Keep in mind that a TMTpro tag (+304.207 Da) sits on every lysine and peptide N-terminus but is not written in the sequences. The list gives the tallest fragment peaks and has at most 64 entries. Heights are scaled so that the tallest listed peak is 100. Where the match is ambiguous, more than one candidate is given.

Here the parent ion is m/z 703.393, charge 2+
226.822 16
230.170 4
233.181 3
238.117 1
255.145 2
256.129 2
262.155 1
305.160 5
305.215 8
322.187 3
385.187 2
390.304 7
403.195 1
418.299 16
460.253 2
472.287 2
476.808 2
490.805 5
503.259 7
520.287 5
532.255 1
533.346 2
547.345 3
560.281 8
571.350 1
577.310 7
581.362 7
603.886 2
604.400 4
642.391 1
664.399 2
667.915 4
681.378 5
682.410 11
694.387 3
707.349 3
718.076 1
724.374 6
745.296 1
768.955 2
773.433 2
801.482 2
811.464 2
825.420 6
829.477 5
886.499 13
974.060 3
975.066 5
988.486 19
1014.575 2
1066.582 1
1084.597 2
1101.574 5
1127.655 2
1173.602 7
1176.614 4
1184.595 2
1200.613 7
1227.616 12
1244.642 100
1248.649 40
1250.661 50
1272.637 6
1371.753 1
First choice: IYTFGPTFR
Confidence in the match: 0.99
Alternatives: none found
Chemical formula: C62[13C]7H101N13[15N]2O16 | Calculated mass: 1404.7726 Da | Share of listed intensity explained: 32% | Bonds covered: 6 of 8 | Source protein: Asparagine--tRNA ligase (asnS, Q6MP15) | Taxon: Bdellovibrio bacteriovorus | Residues whose order the peaks leave open: P6-T7, F8-R9
Peak labels:
internal-GPT-H2O 238.117
internal-GPT 256.129
y2-NH3 305.160
intact tag 305.215
y2 322.187
a1 390.304
internal-TFGP 403.195
b1 418.299
y4-NH3 503.259
y4 520.287
y5-NH3 560.281
y5 577.310
b2 581.362
b3-H2O 664.399
b3 682.410
parent-H2O++ 694.387
y6-NH3 707.349
y6 724.374
a4 801.482
b4-H2O 811.464
y7 825.420
b4 829.477
b5 886.499
y8 988.486
b7-H2O 1066.582
b7 1084.597
Apparently also in the isolation window: KNEILQMAVLSPR/3 at m/z 703.09, with y4 472.287, y6 642.391, y7 773.433, y9 1014.575, y10 1127.655

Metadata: enzyme=trypsin. Instrument: Orbitrap Fusion Lumos.